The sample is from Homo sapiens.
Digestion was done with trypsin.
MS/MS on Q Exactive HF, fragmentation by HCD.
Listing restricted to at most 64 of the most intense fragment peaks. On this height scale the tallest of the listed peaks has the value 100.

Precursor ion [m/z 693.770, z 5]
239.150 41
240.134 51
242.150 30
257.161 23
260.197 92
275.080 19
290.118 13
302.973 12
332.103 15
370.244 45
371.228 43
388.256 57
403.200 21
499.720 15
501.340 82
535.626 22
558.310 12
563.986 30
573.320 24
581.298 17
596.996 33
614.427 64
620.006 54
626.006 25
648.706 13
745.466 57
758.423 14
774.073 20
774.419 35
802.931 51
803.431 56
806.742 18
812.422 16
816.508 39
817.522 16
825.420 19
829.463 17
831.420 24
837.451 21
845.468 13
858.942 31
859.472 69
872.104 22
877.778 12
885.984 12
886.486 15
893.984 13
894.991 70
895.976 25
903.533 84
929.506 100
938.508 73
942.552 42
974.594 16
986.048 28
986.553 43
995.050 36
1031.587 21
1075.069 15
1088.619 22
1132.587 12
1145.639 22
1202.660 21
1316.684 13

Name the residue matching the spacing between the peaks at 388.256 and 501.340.
Gap of 113.084 observed, consistent with residue mass 113.084 for leucine or isoleucine (L/I).

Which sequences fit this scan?
IVGHLTHALKQGEYGLASIC[Carbamidomethyl]NGGGGASAMLIQKL
Reliability: confident

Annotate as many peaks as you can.
b18-H2O^2 929.51 | y2 260.20 | y8 903.53 | y4 501.34 | b18^2 938.51 | b17^2 894.99 | b16^2 859.47 | y5 614.43 | y6 745.47 | y3 388.26 | b15^2 13C 803.43 | b15^2 802.93 | y3-H2O 370.24 | y3-NH3 371.23 | b19-H2O^2 13C 986.55 | b9 942.55 | y7 816.51 | b19^2 995.05 | b14^2 774.42 | b17^3 597.00 | internal-IQ 242.15 | b19-H2O^2 986.05 | b18^3 626.01 | y12^2 573.32 | internal-KQ 257.16 | y11 1088.62 | b15^3 535.63 | y12 1145.64 | y13 1202.66 | y10 1031.59 | internal-SAML 403.20 | b22^3 774.07 | internal-C[Carbamidomethyl]N 275.08 | b8 829.46 | b17-NH3^2 886.49 | b20^2 1075.07 | internal-C[Carbamidomethyl]NG 332.10 | b7 758.42 | internal-SAM 290.12 | y14 1316.68 | b17-H2O^2 885.98

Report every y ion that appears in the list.
y2, y3, y4, y5, y6, y7, y8, y10, y11, y12, y13 and y14.

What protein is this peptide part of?
Acetyl-CoA acetyltransferase, mitochondrial (ACAT1, P24752), residues 394 to 427.

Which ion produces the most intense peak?
Assignment for m/z 929.506: b18-H2O^2, i.e. the first 18 residues (IVGHLTHALKQGEYGLAS), charge 2+ after loss of water.